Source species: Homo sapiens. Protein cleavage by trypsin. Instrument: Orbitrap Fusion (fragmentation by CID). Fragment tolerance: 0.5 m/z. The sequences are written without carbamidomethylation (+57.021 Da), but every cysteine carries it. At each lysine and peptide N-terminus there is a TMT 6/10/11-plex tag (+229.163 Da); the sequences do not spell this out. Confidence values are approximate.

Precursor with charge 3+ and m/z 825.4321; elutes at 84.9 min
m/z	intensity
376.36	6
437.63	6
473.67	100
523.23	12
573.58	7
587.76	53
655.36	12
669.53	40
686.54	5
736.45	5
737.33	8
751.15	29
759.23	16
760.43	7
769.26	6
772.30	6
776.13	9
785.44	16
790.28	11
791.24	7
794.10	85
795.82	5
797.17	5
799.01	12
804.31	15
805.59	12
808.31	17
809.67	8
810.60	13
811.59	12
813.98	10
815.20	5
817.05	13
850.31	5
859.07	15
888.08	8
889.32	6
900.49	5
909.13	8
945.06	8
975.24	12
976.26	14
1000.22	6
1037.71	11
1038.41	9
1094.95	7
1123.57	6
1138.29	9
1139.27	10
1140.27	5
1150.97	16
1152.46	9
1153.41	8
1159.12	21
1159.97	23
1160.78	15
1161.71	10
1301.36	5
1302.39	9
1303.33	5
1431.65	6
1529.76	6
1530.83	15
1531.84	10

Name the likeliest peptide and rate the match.
EKNDVEYYSETQELLR - secure, 99%

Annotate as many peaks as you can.
473.67 b4^2+ | 523.23 b5^2+ | 587.76 b6^2+ | 759.23 y6 | 760.43 y6 M+1 | 794.10 b9^2+ | 813.98 y13-18^2+ | 909.13 b11^2+ | 1037.71 b13^2+ | 1150.97 b15^2+ | 1529.76 y12

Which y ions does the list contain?
y6 and y12.

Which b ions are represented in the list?
b4, b5, b6, b9, b11, b13 and b15.

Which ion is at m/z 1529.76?
At m/z 1529.76: y12, corresponding to the last 12 residues (VEYYSETQELLR), charge 1+.